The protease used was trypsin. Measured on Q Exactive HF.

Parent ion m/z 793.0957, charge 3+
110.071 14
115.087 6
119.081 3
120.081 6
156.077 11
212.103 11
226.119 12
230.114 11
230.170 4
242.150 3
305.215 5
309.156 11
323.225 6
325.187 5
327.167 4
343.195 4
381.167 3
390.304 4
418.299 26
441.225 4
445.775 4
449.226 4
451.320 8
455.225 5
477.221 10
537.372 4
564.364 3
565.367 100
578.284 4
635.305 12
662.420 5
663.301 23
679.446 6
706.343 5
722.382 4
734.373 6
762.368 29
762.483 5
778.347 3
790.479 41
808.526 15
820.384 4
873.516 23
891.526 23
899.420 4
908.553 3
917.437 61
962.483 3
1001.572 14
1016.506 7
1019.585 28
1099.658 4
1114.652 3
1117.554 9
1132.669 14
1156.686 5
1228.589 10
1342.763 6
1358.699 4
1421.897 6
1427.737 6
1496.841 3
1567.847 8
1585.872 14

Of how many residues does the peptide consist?
A total of 18 residues.

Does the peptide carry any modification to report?
Yes, the peptide carries a TMTpro tag on the N-terminus.

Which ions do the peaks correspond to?
156.077 [y1 +H], 441.225 [y3 +WV], 578.284 [y4 +H], 635.305 [y5 +G], 706.343 [y6 +A], 820.384 [y7 +N], 917.437 [y8 +P], 1016.506 [y9 +V], 1117.554 [y10 +T], 1358.699 [y12 +IQ], 418.299 [b1 +(tmtpro)-L], 565.367 [b2 +F], 662.420 [b3 +P], 790.479 [b4 +Q], 891.526 [b5 +T], 1019.585 [b6 +Q], 1132.669 [b7 +I], 1228.589 [y11-NH3], 873.516 [b5-H2O], 1001.572 [b6-H2O], 1114.652 [b7-H2O], 390.304 [a1], 537.372 [a2], 762.483 [a4], 212.103 [int. PN], 226.119 [int. PQ], 230.114 [int. QT], 242.150 [int. QI], 309.156 [int. PQT-H2O], 327.167 [int. PQT], 381.167 [int. GHW], 455.225 [int. PQTQ], 477.221 [int. PNAGH], 663.301 [int. PNAGHW], 110.071 [immonium H], 120.081 [immonium F], 305.215 [cleaved tag]

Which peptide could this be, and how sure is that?
(tmtpro)-LFPQTQIQTVPNAGHWVH
Reliability: firm

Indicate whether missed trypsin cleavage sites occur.
No missed sites.

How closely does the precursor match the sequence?
Since the calculated m/z is 793.0961, the error works out to -0.4 ppm.

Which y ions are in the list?
y1, y3, y4, y5, y6, y7, y8, y9, y10 and y12.

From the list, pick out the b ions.
b1, b2, b3, b4, b5, b6 and b7.